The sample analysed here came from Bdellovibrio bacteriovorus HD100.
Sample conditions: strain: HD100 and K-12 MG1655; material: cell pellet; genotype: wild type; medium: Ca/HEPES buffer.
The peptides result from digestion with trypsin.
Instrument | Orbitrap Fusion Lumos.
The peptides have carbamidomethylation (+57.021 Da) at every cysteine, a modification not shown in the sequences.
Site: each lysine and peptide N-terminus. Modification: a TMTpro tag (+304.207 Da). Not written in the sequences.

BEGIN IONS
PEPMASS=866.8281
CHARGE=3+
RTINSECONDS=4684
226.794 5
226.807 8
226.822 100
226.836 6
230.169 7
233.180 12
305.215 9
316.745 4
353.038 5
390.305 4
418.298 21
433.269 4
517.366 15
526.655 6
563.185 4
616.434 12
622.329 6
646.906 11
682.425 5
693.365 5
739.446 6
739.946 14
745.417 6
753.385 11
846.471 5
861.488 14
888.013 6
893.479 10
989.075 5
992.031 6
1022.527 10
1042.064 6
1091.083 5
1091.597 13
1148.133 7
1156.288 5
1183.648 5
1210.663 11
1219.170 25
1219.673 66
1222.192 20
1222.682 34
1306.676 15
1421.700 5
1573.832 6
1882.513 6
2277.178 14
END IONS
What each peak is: {"y6+": 622.329, "y7+": 693.365, "y9+": 893.479, "y10+": 1022.527, "y13+": 1306.676, "y14+": 1421.700, "y16++": 992.031, "y18++": 1091.083, "b1+": 418.298, "b2+": 517.366, "b3+": 616.434, "b6++": 646.906, "b7++": 682.425, "b8++": 739.446, "b13++": 989.075, "b11-H2O++": 888.013, "a1+": 390.305, "cleaved tag": 305.215}
Interpretation: LVVEKDANVESLAFATGAR (firm, 99%)
Mods: only the fixed ones
Theoretical neutral mass: 2597.4674 Da
Precursor error: -1.9 ppm
Bonds covered: 11 of 18
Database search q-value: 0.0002
Taxon: Bdellovibrio bacteriovorus
Precursor neutral mass: 2597.462 Da
Order taken from the database: E4-K5, S11-L12, F14-R19